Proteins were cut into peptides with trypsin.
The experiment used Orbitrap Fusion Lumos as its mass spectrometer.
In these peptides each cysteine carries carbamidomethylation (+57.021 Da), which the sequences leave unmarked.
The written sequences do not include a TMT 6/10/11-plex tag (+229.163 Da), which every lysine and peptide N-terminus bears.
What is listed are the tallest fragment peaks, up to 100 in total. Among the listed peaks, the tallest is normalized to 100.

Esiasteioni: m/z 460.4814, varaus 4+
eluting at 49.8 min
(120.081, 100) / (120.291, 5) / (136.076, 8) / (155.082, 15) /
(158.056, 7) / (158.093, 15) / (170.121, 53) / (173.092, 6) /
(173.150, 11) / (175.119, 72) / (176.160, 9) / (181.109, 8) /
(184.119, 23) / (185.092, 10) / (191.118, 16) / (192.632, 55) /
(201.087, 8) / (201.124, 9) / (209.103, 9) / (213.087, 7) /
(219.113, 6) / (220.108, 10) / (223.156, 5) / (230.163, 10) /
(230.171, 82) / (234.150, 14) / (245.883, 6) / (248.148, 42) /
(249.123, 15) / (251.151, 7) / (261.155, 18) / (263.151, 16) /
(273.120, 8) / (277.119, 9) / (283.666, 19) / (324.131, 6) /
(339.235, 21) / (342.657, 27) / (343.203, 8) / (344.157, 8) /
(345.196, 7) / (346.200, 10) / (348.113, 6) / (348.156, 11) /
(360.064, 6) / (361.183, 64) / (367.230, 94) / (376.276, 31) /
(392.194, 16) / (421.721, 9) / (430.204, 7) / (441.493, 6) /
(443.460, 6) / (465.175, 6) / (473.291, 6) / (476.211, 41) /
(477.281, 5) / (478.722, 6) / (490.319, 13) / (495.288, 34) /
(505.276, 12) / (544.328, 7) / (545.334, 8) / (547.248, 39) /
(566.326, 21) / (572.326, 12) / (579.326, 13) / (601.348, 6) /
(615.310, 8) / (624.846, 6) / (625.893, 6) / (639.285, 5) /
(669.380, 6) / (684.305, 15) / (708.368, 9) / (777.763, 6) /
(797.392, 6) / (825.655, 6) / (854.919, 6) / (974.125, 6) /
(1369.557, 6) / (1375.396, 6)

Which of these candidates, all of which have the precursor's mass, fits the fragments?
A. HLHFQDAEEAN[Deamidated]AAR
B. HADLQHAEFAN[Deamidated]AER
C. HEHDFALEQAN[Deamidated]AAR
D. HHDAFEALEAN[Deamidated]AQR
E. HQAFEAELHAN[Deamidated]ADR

Option E: HQAFEAELHAN[Deamidated]ADR. Matched b and y fragment ions: 4 for A, 3 for B, 4 for C, 3 for D and 14 for E.

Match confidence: very strong
Fragment matches: 120.081 imm F, 158.093 y1-NH3, 173.092 internal EA-CO, 175.119 y1, 181.109 internal HA-CO, 184.119 b1(2+), 191.118 internal AF-CO, 201.087 internal EA, 209.103 internal HA, 219.113 internal AF, 223.156 internal LH-CO, 230.171 tag ion, 248.148 b2(2+), 249.123 internal FE-CO, 251.151 internal LH, 273.120 y2-NH3, 277.119 internal FE, 283.666 b3(2+), 324.131 internal HAN[Deamidated], 339.235 a1, 342.657 y6(2+), 344.157 y3-NH3, 348.156 internal AFE, 361.183 y3, 367.230 b1, 421.721 b5(2+), 476.211 y4, 477.281 b2-H2O, 495.288 b2, 547.248 y5, 566.326 b3, 684.305 y6, 797.392 y7